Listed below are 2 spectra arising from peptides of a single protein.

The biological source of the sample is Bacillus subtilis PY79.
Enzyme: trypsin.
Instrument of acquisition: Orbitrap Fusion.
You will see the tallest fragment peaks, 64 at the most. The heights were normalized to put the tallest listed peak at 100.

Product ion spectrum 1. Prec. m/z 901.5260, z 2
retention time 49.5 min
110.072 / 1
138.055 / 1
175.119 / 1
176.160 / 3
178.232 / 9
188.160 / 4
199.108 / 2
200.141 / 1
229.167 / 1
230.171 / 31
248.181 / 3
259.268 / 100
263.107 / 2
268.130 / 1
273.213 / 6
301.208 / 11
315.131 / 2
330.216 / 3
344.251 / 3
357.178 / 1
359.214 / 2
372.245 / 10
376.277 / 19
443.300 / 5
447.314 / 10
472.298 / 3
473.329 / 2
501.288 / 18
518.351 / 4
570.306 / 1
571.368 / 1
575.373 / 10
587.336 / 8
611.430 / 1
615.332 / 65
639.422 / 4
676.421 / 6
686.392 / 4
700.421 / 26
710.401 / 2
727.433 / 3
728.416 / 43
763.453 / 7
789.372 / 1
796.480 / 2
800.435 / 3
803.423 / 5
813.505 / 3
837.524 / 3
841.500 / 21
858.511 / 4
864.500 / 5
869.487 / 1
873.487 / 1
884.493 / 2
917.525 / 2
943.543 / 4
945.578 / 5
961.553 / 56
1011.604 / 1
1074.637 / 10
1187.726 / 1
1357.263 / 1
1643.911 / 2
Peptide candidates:
1. (+229.16)-AAENIIPTSTGAAK(+229.16)	99%
Fragment matches:
  376.28 y1
  447.31 y2
  518.35 y3
  575.37 y4
  676.42 y5
  763.45 y6
  864.50 y7
  961.55 y8
  1074.64 y9
  1187.73 y10
  301.21 b1
  372.25 b2
  501.29 b3
  615.33 b4
  728.42 b5
  841.50 b6
  943.54 y8-H2O
  710.40 b5-H2O
  273.21 a1
  344.25 a2
  587.34 a4
  700.42 a5
  813.51 a6
  199.11 internal PT
  315.13 internal AEN
  357.18 internal ENI
  230.17 whole tag

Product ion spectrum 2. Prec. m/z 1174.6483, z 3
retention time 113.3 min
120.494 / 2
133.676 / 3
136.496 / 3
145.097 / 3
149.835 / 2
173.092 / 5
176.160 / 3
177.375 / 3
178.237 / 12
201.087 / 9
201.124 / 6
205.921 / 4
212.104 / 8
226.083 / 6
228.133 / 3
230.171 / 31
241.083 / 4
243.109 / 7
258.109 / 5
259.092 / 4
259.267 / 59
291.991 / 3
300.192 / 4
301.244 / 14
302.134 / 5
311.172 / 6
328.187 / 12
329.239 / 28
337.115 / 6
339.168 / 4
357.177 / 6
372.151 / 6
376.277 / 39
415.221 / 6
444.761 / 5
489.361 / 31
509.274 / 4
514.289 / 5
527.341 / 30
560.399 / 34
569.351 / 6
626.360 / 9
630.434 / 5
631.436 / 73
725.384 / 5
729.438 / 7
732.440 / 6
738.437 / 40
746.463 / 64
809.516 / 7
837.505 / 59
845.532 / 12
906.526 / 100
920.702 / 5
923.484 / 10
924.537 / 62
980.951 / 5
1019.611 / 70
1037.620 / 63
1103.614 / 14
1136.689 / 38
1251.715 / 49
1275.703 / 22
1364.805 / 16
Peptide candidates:
1. (+229.16)-VPTPNVSLVDLVAELNQEVTAEEVN(+0.98)AALK(+229.16)	99%
Fragment matches:
  376.28 y1
  489.36 y2
  560.40 y3
  631.44 y4
  746.46 y5
  845.53 y6
  1103.61 y8
  1275.70 y10
  329.24 b1
  527.34 b3
  738.44 b5
  837.51 b6
  924.54 b7
  1037.62 b8
  1136.69 b9
  1251.72 b10
  1364.81 b11
  729.44 y5-NH3
  906.53 b7-H2O
  1019.61 b8-H2O
  301.24 a1
  145.10 internal TA-CO
  173.09 internal TA
  201.09 internal AE
  201.12 internal SL
  212.10 internal PN
  228.13 internal LN
  241.08 internal EE-H2O
  243.11 internal NQ
  258.11 internal QE
  259.09 internal EE
  300.19 internal VSL
  302.13 internal TAE
  311.17 internal PNV
  328.19 internal LVD
  339.17 internal ELN-H2O
  357.18 internal ELN
  372.15 internal NQE
  415.22 internal SLVD
  509.27 internal PTPNV
  230.17 whole tag

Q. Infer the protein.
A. Glyceraldehyde-3-phosphate dehydrogenase 1 (gapA, P09124).

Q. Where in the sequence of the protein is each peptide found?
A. AAENIIPTSTGAAK (201-214), VPTPNVSLVDLVAELNQEVTAEEVNAALK (234-262).

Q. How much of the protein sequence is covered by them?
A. In residues: 43 of 335, or 13%.